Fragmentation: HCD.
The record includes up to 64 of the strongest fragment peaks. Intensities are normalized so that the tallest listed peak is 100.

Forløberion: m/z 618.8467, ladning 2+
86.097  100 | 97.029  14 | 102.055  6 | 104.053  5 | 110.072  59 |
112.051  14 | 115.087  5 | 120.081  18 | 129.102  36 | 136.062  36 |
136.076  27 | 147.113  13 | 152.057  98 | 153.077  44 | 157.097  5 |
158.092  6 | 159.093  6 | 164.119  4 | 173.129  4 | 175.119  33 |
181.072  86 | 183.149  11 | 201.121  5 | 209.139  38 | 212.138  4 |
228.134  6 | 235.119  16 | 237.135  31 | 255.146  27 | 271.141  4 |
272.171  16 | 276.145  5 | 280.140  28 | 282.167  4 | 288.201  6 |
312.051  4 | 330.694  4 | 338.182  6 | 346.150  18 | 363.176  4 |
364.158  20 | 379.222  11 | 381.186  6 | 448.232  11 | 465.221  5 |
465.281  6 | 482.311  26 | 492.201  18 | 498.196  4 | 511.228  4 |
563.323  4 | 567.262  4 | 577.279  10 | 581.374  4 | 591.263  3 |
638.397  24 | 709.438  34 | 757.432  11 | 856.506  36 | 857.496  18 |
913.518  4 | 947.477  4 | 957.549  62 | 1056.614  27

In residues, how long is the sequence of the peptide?
Length: 11 residues.

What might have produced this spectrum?
(+43.01)-HVTFAGVPIPR, 99%

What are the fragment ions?
immonium L/I at 86.097; immonium H at 110.072; immonium F at 120.081; int. GV-CO at 129.102; a1 at 153.077; int. GV at 157.097; y1-NH3 at 158.092; y1 at 175.119; b1 at 181.072; int. AGV at 228.134; y2-NH3 at 255.146; y2 at 272.171; b2 at 280.140; b3-H2O at 363.176; b3 at 381.186; y4-NH3 at 465.281; y4 at 482.311; y5 at 581.374; y6 at 638.397; y7 at 709.438; y8 at 856.506; y9 at 957.549; y10 at 1056.614

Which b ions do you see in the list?
b1, b2 and b3.